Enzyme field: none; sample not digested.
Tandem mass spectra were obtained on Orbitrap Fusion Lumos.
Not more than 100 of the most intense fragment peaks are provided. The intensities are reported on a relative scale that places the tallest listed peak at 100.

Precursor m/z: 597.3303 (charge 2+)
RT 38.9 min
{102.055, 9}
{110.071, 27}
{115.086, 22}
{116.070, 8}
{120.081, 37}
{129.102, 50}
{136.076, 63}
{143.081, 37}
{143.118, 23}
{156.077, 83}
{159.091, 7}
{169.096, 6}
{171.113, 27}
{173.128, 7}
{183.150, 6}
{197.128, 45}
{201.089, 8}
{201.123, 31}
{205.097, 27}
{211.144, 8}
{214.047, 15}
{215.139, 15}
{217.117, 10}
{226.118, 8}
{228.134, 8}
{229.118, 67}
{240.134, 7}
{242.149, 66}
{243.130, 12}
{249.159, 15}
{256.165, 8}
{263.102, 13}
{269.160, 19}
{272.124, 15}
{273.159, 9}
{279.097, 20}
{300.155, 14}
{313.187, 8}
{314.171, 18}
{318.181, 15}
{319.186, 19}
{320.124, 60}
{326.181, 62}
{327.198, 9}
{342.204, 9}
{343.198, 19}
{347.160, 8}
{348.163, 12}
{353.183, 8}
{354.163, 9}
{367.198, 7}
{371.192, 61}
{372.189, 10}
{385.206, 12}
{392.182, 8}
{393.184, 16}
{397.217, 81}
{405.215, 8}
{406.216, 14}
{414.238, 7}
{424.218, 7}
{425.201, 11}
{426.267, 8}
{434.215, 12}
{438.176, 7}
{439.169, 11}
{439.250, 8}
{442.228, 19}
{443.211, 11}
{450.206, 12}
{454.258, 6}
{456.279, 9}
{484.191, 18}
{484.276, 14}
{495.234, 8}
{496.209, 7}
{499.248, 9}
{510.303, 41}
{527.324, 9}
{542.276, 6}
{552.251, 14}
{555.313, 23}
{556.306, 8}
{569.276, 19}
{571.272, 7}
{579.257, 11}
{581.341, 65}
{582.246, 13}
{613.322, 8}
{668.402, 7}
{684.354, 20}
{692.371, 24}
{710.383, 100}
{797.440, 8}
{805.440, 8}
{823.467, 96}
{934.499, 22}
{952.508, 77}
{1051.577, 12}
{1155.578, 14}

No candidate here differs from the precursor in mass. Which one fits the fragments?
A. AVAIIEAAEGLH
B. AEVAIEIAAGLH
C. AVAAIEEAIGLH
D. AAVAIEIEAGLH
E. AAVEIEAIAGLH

E, AAVEIEAIAGLH.

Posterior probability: 0.99
Fragment assignments: {"y7": 710.38, "y8": 823.47, "y1": 156.08, "y4": 397.22, "y9": 952.51, "int. VE": 229.12, "b3": 242.15, "y6": 581.34, "y3": 326.18, "b4": 371.19, "y5": 510.30, "b2": 143.08, "int. VE-CO": 201.12, "imm. H": 110.07, "int. AV": 171.11, "y7-H2O": 692.37, "int. AV-CO": 143.12, "y9-H2O": 934.50, "a2": 115.09, "b7": 684.35, "y2": 269.16, "a4": 343.20, "int. IEA": 314.17, "int. AVE": 300.16, "b5": 484.28, "int. EAIA": 385.21, "y10": 1051.58, "int. EIEA": 443.21, "a5": 456.28, "imm. E": 102.06, "int. VEI": 342.20, "b8": 797.44, "int. EA": 201.09, "b4-H2O": 353.18, "int. AIAG": 313.19, "int. AIA": 256.17, "b6": 613.32}